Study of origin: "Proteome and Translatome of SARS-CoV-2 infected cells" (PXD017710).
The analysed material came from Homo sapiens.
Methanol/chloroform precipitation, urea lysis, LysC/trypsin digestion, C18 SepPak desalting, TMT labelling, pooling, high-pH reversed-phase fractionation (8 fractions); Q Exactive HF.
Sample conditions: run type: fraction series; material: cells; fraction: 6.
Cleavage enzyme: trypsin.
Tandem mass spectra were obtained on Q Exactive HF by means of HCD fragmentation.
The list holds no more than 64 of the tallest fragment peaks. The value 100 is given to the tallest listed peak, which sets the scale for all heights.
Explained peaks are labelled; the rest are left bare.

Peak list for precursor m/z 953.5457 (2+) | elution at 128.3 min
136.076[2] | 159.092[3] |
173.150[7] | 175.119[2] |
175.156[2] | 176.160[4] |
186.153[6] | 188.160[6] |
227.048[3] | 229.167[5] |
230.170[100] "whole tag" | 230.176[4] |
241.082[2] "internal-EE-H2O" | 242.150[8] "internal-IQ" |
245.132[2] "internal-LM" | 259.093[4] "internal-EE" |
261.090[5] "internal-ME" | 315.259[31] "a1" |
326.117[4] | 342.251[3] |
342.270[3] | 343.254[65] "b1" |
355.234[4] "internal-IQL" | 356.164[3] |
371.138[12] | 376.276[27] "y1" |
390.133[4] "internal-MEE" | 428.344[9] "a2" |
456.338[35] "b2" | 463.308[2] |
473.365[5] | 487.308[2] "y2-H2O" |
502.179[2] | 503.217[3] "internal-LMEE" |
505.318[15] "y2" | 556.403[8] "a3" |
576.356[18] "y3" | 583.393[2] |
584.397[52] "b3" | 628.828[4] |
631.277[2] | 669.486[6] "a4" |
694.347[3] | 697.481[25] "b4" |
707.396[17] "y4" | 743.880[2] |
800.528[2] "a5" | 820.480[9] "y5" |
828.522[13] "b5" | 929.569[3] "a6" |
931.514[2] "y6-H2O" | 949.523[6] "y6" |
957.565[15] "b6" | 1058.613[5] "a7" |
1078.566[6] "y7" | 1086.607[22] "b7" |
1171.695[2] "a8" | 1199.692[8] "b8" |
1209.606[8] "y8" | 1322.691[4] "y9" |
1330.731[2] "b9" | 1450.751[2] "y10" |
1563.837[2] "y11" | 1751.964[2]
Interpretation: [TMT6plex]-LIQLMEEIMAEK[TMT6plex]
Reliability: 99%
Mods: a TMT 6/10/11-plex tag on the N-terminus and a TMT 6/10/11-plex tag on K12; Calculated mass: 1905.0721 Da; Explained intensity: 86%; Backbone bonds with an ion: 11 of 11; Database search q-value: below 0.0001; Source protein: Probable ATP-dependent RNA helicase DDX17 (DDX17, Q92841); Position in protein: 406-417